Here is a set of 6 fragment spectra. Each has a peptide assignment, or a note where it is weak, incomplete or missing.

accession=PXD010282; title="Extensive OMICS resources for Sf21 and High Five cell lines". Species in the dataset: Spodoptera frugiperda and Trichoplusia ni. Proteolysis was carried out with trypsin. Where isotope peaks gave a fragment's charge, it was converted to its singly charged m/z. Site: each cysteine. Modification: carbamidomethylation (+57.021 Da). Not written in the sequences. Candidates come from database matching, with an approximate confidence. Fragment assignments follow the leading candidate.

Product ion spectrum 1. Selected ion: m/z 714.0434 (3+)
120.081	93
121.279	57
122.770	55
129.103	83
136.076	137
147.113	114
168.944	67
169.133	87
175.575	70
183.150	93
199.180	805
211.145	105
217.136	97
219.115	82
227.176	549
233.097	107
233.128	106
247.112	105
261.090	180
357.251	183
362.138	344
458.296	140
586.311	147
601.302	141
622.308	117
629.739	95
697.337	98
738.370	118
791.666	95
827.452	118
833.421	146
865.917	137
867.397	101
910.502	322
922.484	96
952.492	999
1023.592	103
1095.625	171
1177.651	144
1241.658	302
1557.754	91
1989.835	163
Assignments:
147.113 → y1 +K
357.251 → y3 +PL
458.296 → y4 +T
910.502 → y8
1023.592 → y9 +L
1241.658 → y11 +M(ox)A
227.176 → b2 +IL
129.103 → y1-H2O
199.180 → a2
Call: ILMEAQNVM(ox)ALTHVDTPLK
Confidence in the match: 0.90

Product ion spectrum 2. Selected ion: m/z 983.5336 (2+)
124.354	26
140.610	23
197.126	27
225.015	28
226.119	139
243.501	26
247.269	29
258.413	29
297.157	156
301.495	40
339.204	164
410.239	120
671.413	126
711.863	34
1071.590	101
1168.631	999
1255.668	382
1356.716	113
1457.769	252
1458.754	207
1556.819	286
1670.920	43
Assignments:
1071.590 → y11
1168.631 → y12 +P
1255.668 → y13 +S
1356.716 → y14 +T
1457.769 → y15 +T
1556.819 → y16 +V
297.157 → b3 +APQ
410.239 → b4 +I
226.119 → int. PQ
339.204 → int. PQI
Call: APQIVTTSPPTAGVTGALER
Confidence in the match: 0.90

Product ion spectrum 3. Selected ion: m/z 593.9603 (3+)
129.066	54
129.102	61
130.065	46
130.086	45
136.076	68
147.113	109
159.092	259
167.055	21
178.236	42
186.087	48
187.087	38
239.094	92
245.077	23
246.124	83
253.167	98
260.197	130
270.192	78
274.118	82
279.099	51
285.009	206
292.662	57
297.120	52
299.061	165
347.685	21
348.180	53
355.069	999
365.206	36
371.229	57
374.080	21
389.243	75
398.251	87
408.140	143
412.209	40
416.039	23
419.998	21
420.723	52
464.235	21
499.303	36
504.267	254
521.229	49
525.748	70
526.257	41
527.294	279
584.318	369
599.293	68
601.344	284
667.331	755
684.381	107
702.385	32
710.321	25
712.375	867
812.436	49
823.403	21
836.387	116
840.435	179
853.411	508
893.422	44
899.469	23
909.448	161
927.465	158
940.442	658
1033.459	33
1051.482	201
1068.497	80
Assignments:
147.113 → y1 +K
260.197 → y2 +L
389.243 → y3 +E
504.267 → y4 +D
667.331 → y5 +Y
853.411 → y6 +W
940.442 → y7 +S
1068.497 → y8 +Q
270.192 → b2 +IR
398.251 → b3 +Q
527.294 → b4 +E
584.318 → b5 +G
292.662 → b5^2
712.375 → b6 +Q
840.435 → b7 +Q
420.723 → b7^2
927.465 → b8 +S
464.235 → b8^2
129.102 → y1-H2O
130.086 → y1-NH3
371.229 → y3-H2O
836.387 → y6-NH3
1051.482 → y8-NH3
525.748 → y8-H2O^2
253.167 → b2-NH3
347.685 → b6-H2O^2
348.180 → b6-NH3^2
823.403 → b7-NH3
412.209 → b7-NH3^2
909.448 → b8-H2O
499.303 → a4
684.381 → a6
812.436 → a7
899.469 → a8
186.087 → int. GQ
245.077 → int. DE
246.124 → int. SW-CO
274.118 → int. SW
279.099 → int. YD
408.140 → int. YDE
521.229 → int. YDEL
136.076 → Imm-Y
159.092 → Imm-W
Call: IRQEGQQSWYDELK
Confidence in the match: 0.99

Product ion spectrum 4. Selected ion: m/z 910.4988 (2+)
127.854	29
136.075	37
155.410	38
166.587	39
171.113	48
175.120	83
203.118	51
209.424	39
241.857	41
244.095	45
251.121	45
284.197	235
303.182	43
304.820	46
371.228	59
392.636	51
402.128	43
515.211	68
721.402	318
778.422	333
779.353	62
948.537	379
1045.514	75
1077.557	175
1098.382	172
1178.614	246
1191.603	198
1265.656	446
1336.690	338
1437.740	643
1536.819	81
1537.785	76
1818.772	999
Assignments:
175.120 → y1 +R
303.182 → y2 +Q
721.402 → y6
778.422 → y7 +G
948.537 → y9 +GI
1178.614 → y11 +TE
1265.656 → y12 +S
1336.690 → y13 +A
1437.740 → y14 +T
1536.819 → y15 +V
171.113 → b2 +VA
284.197 → b3 +I
136.075 → Imm-Y
Call: VAIVTASTEGIGYAIAQR
Confidence in the match: 0.99

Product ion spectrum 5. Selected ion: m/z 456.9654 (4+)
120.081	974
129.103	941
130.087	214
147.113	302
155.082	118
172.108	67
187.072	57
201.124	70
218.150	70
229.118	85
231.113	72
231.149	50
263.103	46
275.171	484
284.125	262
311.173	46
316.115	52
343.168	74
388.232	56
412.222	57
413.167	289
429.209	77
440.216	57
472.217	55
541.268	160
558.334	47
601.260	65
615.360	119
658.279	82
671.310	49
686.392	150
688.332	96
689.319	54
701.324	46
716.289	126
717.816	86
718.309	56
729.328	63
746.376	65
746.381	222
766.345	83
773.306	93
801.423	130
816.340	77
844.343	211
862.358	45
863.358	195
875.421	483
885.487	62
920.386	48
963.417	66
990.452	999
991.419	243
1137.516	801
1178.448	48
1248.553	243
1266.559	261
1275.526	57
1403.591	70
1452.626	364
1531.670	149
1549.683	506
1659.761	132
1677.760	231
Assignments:
147.113 → y1 +K
218.150 → y2 +A
275.171 → y3 +G
746.381 → y7
875.421 → y8 +E
990.452 → y9 +D
1137.516 → y10 +F
1266.559 → y11 +E
1452.626 → y13 +GE
1549.683 → y14 +P
1677.760 → y15 +K
688.332 → b6
129.103 → y1-H2O
130.087 → y1-NH3
201.124 → y2-NH3
429.209 → y8-H2O^2
1248.553 → y11-H2O
717.816 → y13-H2O^2
718.309 → y13-NH3^2
1531.670 → y14-H2O
766.345 → y14-H2O^2
1659.761 → y15-H2O
671.310 → b6-NH3
155.082 → int. PG
187.072 → int. GE
263.103 → int. FD
284.125 → int. PGE
316.115 → int. GEE
412.222 → int. KPGE
413.167 → int. PGEE
472.217 → int. ERAD
120.081 → Imm-F
Call: FKPGEEFDEERADGAK
Confidence in the match: 0.99

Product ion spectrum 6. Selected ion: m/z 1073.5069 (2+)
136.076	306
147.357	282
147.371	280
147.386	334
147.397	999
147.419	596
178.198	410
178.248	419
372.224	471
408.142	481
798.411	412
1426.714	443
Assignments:
372.224 → y3 +PQK
1426.714 → y14
408.142 → b3 +YED
136.076 → Imm-Y
Call: YEDAVAAAAANNAANIDEPQK
Confidence in the match: 0.60
Alternatives: something else - 0.40